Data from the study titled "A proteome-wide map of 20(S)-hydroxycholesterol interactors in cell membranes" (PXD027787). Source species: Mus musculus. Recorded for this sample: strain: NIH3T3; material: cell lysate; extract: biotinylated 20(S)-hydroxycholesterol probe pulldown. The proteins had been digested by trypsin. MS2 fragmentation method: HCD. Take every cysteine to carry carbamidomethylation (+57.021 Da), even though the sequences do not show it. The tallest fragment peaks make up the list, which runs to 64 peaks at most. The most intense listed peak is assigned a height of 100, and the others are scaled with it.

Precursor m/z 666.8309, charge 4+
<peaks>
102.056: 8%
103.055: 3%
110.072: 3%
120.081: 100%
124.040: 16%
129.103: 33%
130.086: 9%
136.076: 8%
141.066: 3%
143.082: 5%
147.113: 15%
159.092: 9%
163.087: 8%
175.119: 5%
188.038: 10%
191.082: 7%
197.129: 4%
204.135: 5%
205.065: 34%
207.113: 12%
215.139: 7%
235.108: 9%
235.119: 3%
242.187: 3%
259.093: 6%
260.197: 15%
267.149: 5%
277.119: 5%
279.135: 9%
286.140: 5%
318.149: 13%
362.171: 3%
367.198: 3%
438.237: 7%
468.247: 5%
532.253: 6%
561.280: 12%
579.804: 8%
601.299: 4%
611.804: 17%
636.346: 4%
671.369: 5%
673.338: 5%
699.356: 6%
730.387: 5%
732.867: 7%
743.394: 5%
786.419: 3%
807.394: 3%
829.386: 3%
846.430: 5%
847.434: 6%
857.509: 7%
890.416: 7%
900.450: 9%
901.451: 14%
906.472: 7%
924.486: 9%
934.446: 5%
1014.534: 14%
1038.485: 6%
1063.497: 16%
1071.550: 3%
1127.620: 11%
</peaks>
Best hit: FSLKPYTSFEELTGEKEM(ox)AAELK
P(correct): 0.90
Close rivals: -
Modifications: oxidation on M18
Molecular formula: C120H186N26O40S
Theoretical neutral mass: 2663.3040 Da
Backbone bonds with an ion: 10 of 22
Protein's organism: Mus musculus
Precursor neutral mass: 2663.294 Da
Residues the ladder does not order: F1-S2, L3-S8, E11-L12, G14-E15, E17-E21
Assigned peaks:
E immonium	102.056
F immonium	120.081
y1-H2O	129.103
y1-NH3	130.086
Y immonium	136.076
y1	147.113
a2	207.113
b2	235.108
y2-H2O	242.187
y2	260.197
int PYT	362.171
y8++	468.247
y10++	561.280
y11-CH4SO++	579.804
y11++	611.804
y13++	732.867
y7-CH4SO	743.394
y7	807.394
b8-H2O	906.472
b8	924.486
b9	1071.550